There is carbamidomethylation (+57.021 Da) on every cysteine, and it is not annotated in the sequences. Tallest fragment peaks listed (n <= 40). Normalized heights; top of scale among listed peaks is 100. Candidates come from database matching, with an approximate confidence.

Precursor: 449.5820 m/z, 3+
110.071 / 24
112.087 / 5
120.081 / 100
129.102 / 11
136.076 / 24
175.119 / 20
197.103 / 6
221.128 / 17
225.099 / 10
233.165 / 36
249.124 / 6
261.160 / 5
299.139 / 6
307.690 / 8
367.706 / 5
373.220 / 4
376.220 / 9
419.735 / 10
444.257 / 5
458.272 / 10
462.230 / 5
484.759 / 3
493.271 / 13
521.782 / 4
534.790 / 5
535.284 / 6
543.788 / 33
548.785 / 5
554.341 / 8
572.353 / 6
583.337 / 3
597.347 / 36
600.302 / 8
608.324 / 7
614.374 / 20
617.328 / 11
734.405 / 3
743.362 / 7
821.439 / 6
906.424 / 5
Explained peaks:
Imm-H: 110.071
Imm-R-NH3: 112.087
Imm-F: 120.081
y1: 175.119
internal SH-CO: 197.103
internal FT-CO: 221.128
internal SH: 225.099
a2: 233.165
internal FT: 249.124
b2: 261.160
y5²⁺: 307.690
y6-NH3²⁺: 367.706
y6²⁺: 376.220
y7²⁺: 419.735
y8-NH3²⁺: 484.759
y8²⁺: 493.271
b9-NH3²⁺: 534.790
y9-NH3²⁺: 535.284
y5-NH3: 597.347
y10-H2O²⁺: 608.324
y5: 614.374
y10²⁺: 617.328
y6-NH3: 734.405
y7-NH3: 821.439
Candidate: LFTFSHPVRSR (very high, 99%)
Mods: none
Chemical formula: C62H95N19O15
Explained intensity: 72%
Measured neutral mass: 1345.724 Da
Residues whose order the peaks leave open: P7-S10

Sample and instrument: The sample: run type: standard. Fragmentation was done with HCD. The peptides are synthetic standards.